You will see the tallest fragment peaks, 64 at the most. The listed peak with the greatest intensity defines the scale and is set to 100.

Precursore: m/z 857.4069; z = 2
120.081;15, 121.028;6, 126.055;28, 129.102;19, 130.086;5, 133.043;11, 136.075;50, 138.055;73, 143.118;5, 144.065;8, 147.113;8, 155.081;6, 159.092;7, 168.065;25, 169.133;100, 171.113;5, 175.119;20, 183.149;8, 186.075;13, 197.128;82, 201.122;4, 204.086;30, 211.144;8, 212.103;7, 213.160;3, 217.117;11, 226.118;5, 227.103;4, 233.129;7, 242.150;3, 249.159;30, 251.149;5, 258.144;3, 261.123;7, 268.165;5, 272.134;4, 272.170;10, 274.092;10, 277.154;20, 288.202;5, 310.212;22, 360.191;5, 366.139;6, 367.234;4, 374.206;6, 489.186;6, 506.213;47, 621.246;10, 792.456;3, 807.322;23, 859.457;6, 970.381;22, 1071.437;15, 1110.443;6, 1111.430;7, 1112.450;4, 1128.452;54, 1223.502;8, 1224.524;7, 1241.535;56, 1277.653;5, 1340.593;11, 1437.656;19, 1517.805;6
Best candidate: IYPVLGTYWDNCNR
Est. probability: 0.99
Elemental formula: C78H112N20O22S
Precursor mass error: +0.7 ppm
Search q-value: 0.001
Observed mass: 1712.799 Da
Stretches of unproven order: I1-Y2, N11-N13
Peak annotations:
120.081;15 <unassigned>, 121.028;6 <unassigned>, 126.055;28 <unassigned>, 129.102;19 <unassigned>, 130.086;5 <unassigned>, 133.043;11 <unassigned>, 136.075;50 <Imm-Y>, 138.055;73 <unassigned>, 143.118;5 <internal LG-CO>, 144.065;8 <unassigned>, 147.113;8 <unassigned>, 155.081;6 <unassigned>, 159.092;7 <Imm-W>, 168.065;25 <unassigned>, 169.133;100 <internal PV-CO>, 171.113;5 <internal LG>, 175.119;20 <y1>, 183.149;8 <unassigned>, 186.075;13 <unassigned>, 197.128;82 <internal PV>, 201.122;4 <unassigned>, 204.086;30 <unassigned>, 211.144;8 <unassigned>, 212.103;7 <unassigned>, 213.160;3 <internal VL>, 217.117;11 <unassigned>, 226.118;5 <unassigned>, 227.103;4 <unassigned>, 233.129;7 <internal YP-CO>, 242.150;3 <unassigned>, 249.159;30 <a2>, 251.149;5 <unassigned>, 258.144;3 <unassigned>, 261.123;7 <internal YP>, 268.165;5 <unassigned>, 272.134;4 <y2-NH3>, 272.170;10 <unassigned>, 274.092;10 <unassigned>, 277.154;20 <b2>, 288.202;5 <unassigned>, 310.212;22 <internal PVL>, 360.191;5 <internal YPV>, 366.139;6 <unassigned>, 367.234;4 <internal PVLG>, 374.206;6 <b3>, 489.186;6 <y4-NH3>, 506.213;47 <y4>, 621.246;10 <y5>, 792.456;3 <unassigned>, 807.322;23 <y6>, 859.457;6 <unassigned>, 970.381;22 <y7>, 1071.437;15 <y8>, 1110.443;6 <y9-H2O>, 1111.430;7 <y9-NH3>, 1112.450;4 <unassigned>, 1128.452;54 <y9>, 1223.502;8 <unassigned>, 1224.524;7 <unassigned>, 1241.535;56 <y10>, 1277.653;5 <unassigned>, 1340.593;11 <y11>, 1437.656;19 <y12>, 1517.805;6 <unassigned>

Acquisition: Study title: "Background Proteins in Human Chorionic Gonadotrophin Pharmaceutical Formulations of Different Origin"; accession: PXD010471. The sample was sourced from Homo sapiens. Enzyme: trypsin. Mass spectrometer Q Exactive, fragmentation HCD.